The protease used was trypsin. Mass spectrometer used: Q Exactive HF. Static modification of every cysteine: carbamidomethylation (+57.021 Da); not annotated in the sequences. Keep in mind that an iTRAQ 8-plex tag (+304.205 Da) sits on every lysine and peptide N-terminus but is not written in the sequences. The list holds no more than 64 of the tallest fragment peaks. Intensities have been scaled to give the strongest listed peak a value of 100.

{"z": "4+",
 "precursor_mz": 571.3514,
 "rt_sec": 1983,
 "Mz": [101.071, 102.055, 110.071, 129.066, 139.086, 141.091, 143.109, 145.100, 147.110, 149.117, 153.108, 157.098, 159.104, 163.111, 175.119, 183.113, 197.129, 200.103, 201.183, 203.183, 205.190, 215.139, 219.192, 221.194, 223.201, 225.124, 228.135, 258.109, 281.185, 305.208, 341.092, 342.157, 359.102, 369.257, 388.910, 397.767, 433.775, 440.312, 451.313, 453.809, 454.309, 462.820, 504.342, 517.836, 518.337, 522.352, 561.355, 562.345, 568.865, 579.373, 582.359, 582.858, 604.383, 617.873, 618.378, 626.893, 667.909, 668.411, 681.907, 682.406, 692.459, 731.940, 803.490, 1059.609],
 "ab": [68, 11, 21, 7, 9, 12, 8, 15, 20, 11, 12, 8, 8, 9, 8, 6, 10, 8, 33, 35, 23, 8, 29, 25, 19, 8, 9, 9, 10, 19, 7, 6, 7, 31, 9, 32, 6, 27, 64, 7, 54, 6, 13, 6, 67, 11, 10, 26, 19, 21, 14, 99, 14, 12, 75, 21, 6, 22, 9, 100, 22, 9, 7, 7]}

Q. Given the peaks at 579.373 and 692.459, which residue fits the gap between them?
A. The residue matching the gap of 113.086 is leucine or isoleucine (L/I), residue mass 113.084.

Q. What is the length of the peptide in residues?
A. Residue count: 12.

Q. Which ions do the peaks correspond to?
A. 101.071 is Q immonium | 102.055 is E immonium | 200.103 is int. AQ | 305.208 is whole tag | 369.257 is b1²⁺ | 397.767 is b2²⁺ | 451.313 is y1 | 454.309 is b3²⁺ | 518.337 is b4²⁺ | 562.345 is y2-NH3 | 579.373 is y2 | 582.858 is b5²⁺ | 618.378 is b6²⁺ | 682.406 is b7²⁺ | 692.459 is y3 | 731.940 is b8²⁺ | 803.490 is y4-NH3

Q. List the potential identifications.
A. KGIQEAQVQLQK
Chance of being right: 99%
Competing matches: none

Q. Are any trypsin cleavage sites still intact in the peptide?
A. 1, after K1.

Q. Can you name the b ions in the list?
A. b1, b2, b3, b4, b5, b6, b7 and b8.

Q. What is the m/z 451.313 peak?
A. The m/z 451.313 peak is y1, meaning the last residue (K), charge 1+.